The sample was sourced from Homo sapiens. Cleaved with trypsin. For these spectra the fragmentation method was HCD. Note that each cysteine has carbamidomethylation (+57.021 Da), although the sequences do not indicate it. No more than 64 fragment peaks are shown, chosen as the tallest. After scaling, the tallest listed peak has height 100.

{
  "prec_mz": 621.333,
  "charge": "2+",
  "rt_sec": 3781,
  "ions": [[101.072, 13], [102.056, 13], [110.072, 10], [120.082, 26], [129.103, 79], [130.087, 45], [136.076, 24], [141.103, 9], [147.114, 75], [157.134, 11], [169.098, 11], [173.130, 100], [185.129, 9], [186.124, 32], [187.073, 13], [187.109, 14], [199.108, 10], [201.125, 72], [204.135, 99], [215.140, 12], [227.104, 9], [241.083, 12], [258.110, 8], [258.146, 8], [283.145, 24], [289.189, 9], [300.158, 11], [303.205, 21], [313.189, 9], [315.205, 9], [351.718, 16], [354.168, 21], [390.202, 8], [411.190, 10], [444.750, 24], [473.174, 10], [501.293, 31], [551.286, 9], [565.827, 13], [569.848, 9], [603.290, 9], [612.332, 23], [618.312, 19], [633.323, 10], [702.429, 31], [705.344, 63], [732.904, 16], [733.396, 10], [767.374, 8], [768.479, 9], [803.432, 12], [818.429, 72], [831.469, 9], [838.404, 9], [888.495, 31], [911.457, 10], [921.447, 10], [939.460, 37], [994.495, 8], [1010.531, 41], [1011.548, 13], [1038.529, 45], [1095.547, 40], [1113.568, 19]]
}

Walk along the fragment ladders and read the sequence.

The uncharged mass of the precursor at m/z 621.333 (2+) is 1240.651 Da.

y series (read from the C-terminus; start 19.018, water plus a proton):
y1 147.114: +128.096 = K
y2 204.135: +57.021 = G
y3 303.205: +99.070 = V
y? 702.429: +399.224 = a stretch that the mass alone does not identify
y? 831.469: +129.040 = E
y? 888.495: +57.026 = G
How far from the last y ion to MH+? 353.16 = a stretch that the mass alone does not identify

b series, reading in from the N-terminus, initial value a proton (1.007):
b? 241.083: +240.076 = a stretch that the mass alone does not identify
b? 354.168: +113.085 = L/I
b? 411.190: +57.022 = G
b? 767.374: +356.184 = a stretch that the mass alone does not identify
b? 838.404: +71.030 = A
b? 939.460: +101.056 = T
b? 1038.529: +99.069 = V
b? 1095.547: +57.018 = G
Subtract the last b ion from the whole peptide (MH+, less water): 128.10 = K

Joining the ladders at b 767.374 and y 702.429: 227.14 = possibly A + R, or L/I + N, or Q + V (order not shown)

These steps get as far as {240.076}LGE{227.14}ATVGK, leaving the gaps open. Read L as L or I.

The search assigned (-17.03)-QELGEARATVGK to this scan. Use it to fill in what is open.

- (-17.03)-QE: calculated 240.075, observed 240.076
- AR: calculated 227.138, observed 227.14
Whole peptide: calculated 1240.641 Da, measured 1240.651.

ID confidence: very strong
Assigned peaks: 173.13 is internal TV-CO, 204.14 is y2, 129.10 is y1-H2O, 147.11 is y1, 201.13 is internal TV, 130.09 is y1-NH3, 1038.53 is b10, 1010.53 is a10, 1095.55 is b11, 939.46 is b9, 186.12 is y2-H2O, 501.29 is y10++, 702.43 is y7, 888.50 is y9, 444.75 is y9++, 612.33 is p-H2O++, 354.17 is b3, 303.21 is y3, 351.72 is y7++, 187.11 is y2-NH3, 101.07 is imm. Q, 102.06 is imm. E, 187.07 is internal GE, 241.08 is b2, 300.16 is internal ELG, 411.19 is b4, 921.45 is b9-H2O, 911.46 is a9, 838.40 is b8, 831.47 is y8, 258.15 is internal TVG, 258.11 is internal GEA, 767.37 is b7